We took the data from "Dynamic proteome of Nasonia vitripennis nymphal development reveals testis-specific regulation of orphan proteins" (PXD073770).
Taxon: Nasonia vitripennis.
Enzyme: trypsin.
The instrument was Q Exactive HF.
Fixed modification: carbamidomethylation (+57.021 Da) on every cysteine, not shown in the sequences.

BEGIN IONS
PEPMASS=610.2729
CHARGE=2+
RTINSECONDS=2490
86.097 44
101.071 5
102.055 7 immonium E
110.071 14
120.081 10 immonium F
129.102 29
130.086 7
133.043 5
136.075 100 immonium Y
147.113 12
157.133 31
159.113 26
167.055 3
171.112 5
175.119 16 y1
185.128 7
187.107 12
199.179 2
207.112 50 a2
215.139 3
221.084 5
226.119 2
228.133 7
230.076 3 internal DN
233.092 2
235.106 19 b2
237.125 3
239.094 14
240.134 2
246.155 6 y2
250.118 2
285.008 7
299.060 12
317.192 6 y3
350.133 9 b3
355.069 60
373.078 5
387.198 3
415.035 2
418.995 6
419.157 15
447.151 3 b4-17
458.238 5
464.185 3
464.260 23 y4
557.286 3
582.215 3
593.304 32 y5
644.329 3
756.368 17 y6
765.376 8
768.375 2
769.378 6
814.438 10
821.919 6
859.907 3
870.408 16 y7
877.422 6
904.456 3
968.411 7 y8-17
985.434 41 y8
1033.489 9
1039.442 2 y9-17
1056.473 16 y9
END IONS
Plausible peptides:
1) YADNYEFAAR - very strong
Error: +0.6 ppm
Bond coverage: 9 of 9
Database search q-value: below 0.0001
From protein: Dynein axonemal light chain 4 (100120337, A0A7M7G5Z3)
Species: Nasonia vitripennis
Order not shown by the fragments: none